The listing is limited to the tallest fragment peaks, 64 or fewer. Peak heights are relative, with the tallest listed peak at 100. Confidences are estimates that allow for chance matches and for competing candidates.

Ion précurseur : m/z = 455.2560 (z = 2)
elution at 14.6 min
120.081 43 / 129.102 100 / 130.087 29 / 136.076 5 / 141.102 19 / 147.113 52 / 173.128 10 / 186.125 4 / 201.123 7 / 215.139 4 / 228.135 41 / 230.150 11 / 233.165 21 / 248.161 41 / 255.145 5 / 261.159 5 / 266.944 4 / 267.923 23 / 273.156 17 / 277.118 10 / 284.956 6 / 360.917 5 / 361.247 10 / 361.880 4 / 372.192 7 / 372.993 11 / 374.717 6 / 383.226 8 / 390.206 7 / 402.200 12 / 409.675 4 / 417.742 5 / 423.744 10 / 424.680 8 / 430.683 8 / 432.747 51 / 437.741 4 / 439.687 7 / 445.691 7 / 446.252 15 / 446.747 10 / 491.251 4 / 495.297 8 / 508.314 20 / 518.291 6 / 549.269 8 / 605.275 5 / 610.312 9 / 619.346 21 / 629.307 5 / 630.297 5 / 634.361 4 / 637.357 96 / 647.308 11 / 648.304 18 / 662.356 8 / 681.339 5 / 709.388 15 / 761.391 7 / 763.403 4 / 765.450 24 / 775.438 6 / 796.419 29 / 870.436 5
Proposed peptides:
1) (cam)-SKEFLTK, probability 80%
2) SK(cam)EFLTK, probability 5%
Protein's organism: Homo sapiens
Assignments, assuming the first: 147.113 y1; 248.161 y2; 361.247 y3; 508.314 y4; 637.357 y5; 765.450 y6; 383.226 y6(2+); 273.156 b2; 402.200 b3; 549.269 b4; 662.356 b5; 763.403 b6; 129.102 y1-H2O; 130.087 y1-NH3; 230.150 y2-H2O; 619.346 y5-H2O; 374.717 y6-NH3(2+); 255.145 b2-H2O; 634.361 a5; 446.252 p-H2O(2+); 446.747 p-NH3(2+); 215.139 internal LT; 233.165 internal FL-CO; 261.159 internal FL; 277.118 internal EF; 372.192 internal EFL-H2O; 390.206 internal EFL; 491.251 internal EFLT; 120.081 imm F

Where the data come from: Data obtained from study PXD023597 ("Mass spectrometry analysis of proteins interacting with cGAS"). Taxon: Homo sapiens. Sample details: strain: HEK293A; material: cell lysate immunoprecipitate; extract: S-protein agarose pull-down, SDS-PAGE gel slices, trypsin digest. Cleavage enzyme: trypsin. Fragmentation by HCD; spectra measured on LTQ Orbitrap Elite.